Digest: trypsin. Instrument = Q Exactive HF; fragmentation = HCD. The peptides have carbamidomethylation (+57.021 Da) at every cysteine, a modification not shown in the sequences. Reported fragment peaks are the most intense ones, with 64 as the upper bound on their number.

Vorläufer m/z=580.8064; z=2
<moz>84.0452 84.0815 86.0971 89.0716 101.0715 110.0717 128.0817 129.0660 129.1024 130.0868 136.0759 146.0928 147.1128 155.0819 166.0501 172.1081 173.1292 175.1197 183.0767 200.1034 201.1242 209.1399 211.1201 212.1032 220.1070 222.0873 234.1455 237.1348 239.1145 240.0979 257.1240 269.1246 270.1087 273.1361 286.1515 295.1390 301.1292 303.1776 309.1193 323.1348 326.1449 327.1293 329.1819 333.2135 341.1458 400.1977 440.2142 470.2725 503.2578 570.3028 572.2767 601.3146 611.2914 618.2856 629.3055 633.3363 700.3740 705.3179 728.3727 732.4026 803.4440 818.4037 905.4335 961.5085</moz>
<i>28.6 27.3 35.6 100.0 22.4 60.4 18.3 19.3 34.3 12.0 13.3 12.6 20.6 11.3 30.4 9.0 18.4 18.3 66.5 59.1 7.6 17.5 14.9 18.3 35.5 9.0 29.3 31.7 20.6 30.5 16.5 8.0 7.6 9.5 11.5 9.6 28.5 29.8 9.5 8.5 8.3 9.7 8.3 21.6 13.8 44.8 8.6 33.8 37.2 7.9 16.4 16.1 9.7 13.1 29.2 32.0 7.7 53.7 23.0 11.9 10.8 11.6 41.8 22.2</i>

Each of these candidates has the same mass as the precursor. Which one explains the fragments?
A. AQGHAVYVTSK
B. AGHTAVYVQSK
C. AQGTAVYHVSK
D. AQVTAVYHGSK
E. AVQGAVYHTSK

Chosen: C (AQGTAVYHVSK). The counts of b and y ions that match are 5 for A, 3 for B, 10 for C, 4 for D and 2 for E.

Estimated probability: 99%
Annotated peaks: immonium Q-NH3 at 84.0452, immonium K-NH3 at 84.0815, immonium Q at 101.0715, immonium H at 110.0717, y1-H2O at 129.1024, y1-NH3 at 130.0868, immonium Y at 136.0759, y1 at 147.1128, a2 at 172.1081, b2-NH3 at 183.0767, b2 at 200.1034, y2 at 234.1455, b3-H2O at 239.1145, b3-NH3 at 240.0979, b3 at 257.1240, int(GTAV) at 329.1819, y3 at 333.2135, b4-NH3 at 341.1458, int(VYH) at 400.1977, y4 at 470.2725, y5 at 633.3363, y6 at 732.4026, y7 at 803.4440, y9 at 961.5085